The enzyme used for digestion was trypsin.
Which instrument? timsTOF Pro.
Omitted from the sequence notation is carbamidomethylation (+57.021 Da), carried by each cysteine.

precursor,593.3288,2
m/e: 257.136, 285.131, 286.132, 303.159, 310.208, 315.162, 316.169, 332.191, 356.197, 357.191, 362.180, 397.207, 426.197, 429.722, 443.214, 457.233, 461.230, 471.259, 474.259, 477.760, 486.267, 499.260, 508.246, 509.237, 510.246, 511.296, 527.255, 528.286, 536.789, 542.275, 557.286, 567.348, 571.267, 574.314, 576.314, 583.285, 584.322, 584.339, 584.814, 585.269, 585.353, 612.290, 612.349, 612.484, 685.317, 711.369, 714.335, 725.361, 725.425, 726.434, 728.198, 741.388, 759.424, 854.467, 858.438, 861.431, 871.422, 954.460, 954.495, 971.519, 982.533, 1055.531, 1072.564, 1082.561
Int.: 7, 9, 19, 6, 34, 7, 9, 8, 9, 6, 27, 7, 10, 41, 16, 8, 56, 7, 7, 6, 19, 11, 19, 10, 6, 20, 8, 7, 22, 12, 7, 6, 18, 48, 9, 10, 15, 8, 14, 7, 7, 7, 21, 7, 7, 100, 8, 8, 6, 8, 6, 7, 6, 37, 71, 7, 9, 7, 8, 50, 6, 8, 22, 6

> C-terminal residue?
K = lysine.

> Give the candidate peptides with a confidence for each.
- LTLFHIEQGK, probability 99%

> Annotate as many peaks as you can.
int(FH-CO) = 257.136, int(FH) = 285.131, b3-H2O = 310.208, y3-NH3 = 315.162, y3 = 332.191, y7²⁺ = 429.722, y4-H2O = 443.214, y4 = 461.230, y8²⁺ = 486.267, int(TLFH) = 499.260, int(HIEQ) = 508.246, int(LFHI) = 511.296, int(FHIE) = 527.255, y9²⁺ = 536.789, y5-NH3 = 557.286, y5 = 574.314, precursor-H2O²⁺ = 584.322, precursor-NH3²⁺ = 584.814, b5 = 612.349, y6 = 711.369, b6 = 725.425, b7 = 854.467, y7 = 858.438, y8-NH3 = 954.495, y8 = 971.519, b8 = 982.533, y9-NH3 = 1055.531, y9 = 1072.564

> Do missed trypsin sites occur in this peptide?
There are none.

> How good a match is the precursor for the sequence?
Referenced to the computed m/z of 593.3350, the error is -10.4 ppm.